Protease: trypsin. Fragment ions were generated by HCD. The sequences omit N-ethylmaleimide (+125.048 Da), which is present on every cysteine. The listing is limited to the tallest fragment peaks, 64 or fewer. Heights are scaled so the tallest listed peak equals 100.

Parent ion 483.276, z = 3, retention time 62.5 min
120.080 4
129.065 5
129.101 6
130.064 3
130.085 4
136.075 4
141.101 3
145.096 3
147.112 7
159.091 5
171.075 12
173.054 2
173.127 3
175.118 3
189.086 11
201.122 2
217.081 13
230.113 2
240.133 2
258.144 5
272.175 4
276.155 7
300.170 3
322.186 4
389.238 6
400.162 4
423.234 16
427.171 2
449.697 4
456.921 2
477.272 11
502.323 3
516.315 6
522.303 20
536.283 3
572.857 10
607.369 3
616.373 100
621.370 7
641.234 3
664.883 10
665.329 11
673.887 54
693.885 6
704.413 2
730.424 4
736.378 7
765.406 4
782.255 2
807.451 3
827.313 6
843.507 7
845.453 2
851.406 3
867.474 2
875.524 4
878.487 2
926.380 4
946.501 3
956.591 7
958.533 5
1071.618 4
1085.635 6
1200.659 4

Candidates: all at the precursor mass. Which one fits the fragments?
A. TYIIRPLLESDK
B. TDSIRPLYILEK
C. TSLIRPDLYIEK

The answer is B, TDSIRPLYILEK. The b and y ion matches total 2 for A, 11 for B and 5 for C.

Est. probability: 0.99
Fragment assignments: 147.11 [y(1)], 276.16 [y(2)], 389.24 [y(3)], 502.32 [y(4)], 875.52 [y(7)], 516.32 [y(8)(2+)], 572.86 [y(9)(2+)], 616.37 [y(10)(2+)], 673.89 [y(11)(2+)], 217.08 [b(2)], 946.50 [b(8)], 129.10 [y(1)-H2O], 130.09 [y(1)-NH3], 258.14 [y(2)-H2O], 607.37 [y(10)-H2O(2+)], 664.88 [y(11)-H2O(2+)], 189.09 [a(2)], 477.27 [precursor-H2O(3+)], 173.13 [internal SI-CO], 201.12 [internal SI], 136.08 [Y immonium]